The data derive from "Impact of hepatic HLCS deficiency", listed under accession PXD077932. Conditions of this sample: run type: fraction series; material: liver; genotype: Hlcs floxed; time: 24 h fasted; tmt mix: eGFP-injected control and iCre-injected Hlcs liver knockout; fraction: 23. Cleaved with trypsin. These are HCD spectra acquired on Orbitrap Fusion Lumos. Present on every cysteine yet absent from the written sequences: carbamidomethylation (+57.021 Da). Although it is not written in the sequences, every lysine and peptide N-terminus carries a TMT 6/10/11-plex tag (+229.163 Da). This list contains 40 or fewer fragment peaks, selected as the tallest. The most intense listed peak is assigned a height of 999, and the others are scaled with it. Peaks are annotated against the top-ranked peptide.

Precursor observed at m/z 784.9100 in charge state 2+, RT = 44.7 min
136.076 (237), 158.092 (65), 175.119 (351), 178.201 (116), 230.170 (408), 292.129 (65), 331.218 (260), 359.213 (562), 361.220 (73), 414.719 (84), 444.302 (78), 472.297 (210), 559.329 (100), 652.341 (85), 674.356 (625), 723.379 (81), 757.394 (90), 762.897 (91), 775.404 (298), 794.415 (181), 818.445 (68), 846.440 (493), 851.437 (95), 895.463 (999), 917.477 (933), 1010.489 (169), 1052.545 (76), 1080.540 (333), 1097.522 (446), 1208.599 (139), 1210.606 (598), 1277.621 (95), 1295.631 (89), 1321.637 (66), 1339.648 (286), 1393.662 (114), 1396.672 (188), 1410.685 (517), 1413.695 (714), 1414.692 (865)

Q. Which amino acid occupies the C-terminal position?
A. Arginine (R)

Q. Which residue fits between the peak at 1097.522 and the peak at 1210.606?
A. Gap: 113.084 | Match: leucine or isoleucine (L/I) | Residue mass: 113.084

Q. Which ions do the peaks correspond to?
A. 895.463: y8; 917.477: b7; 674.356: b4; 1210.606: y11; 359.213: b1; 846.440: b6; 1097.522: y10; 230.170: cleaved tag; 175.119: y1; 1080.540: b8; 775.404: b5; 331.218: a1; 136.076: imm(Y); 472.297: b2; 794.415: y7; 1010.489: y9; 1208.599: b9; 559.329: b3; 1277.621: b10-H2O; 757.394: b5-H2O; 1295.631: b10; 652.341: y5; 723.379: y6; 444.302: a2; 1052.545: a8; 361.220: y3; 818.445: a6; 158.092: y1-NH3; 292.129: int. YQ

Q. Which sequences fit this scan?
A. ELSDTAAYQSVR
Conf.: near certain

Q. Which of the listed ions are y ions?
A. y1, y3, y5, y6, y7, y8, y9, y10 and y11.

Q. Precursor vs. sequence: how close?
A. m/z (calc) = 784.9095; error = +0.6 ppm.